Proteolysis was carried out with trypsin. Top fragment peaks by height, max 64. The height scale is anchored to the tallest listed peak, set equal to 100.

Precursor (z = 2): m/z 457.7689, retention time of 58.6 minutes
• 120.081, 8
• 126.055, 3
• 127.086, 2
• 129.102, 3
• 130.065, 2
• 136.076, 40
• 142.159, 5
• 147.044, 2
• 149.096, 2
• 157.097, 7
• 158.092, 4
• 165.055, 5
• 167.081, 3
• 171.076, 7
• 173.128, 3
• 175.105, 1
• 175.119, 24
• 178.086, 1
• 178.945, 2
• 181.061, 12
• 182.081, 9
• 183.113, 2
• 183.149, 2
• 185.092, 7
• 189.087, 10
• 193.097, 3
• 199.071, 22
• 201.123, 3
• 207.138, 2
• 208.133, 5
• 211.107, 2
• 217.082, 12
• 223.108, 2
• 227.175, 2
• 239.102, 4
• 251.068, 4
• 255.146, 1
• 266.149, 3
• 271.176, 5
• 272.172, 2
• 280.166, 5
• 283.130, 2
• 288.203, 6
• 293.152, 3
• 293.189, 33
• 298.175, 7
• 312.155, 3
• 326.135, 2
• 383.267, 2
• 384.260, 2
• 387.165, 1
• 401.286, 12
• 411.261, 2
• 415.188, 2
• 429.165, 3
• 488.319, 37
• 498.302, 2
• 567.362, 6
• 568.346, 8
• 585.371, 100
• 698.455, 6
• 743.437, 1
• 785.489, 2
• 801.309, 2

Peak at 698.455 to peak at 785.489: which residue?
Measured gap 87.034 versus residue mass 87.032: a match to serine (S).

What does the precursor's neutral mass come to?
Multiplying (m/z − 1.00728) by 2 gives a neutral mass of 913.523 Da.

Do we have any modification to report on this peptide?
No modification to report.

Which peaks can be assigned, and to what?
175.119 = y1 +R | 288.203 = y2 +L | 401.286 = y3 +L | 488.319 = y4 +S | 585.371 = y5 +P | 293.189 = y5++ | 698.455 = y6 +L | 785.489 = y7 +S | 217.082 = b2 +ES | 158.092 = y1-NH3 | 271.176 = y2-NH3 | 384.260 = y3-NH3 | 567.362 = y5-H2O | 568.346 = y5-NH3 | 199.071 = b2-H2O | 312.155 = b3-H2O | 189.087 = a2 | 157.097 = internal-PS-CO | 167.081 = internal-PS-H2O | 173.128 = internal-SL-CO | 183.113 = internal-SL-H2O | 185.092 = internal-PS | 201.123 = internal-SL | 227.175 = internal-LL | 280.166 = internal-SLP-H2O | 298.175 = internal-SLP | 411.261 = internal-LPSL

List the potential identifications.
ESLPSLLR
Confidence in the match: 99%
Also possible: none found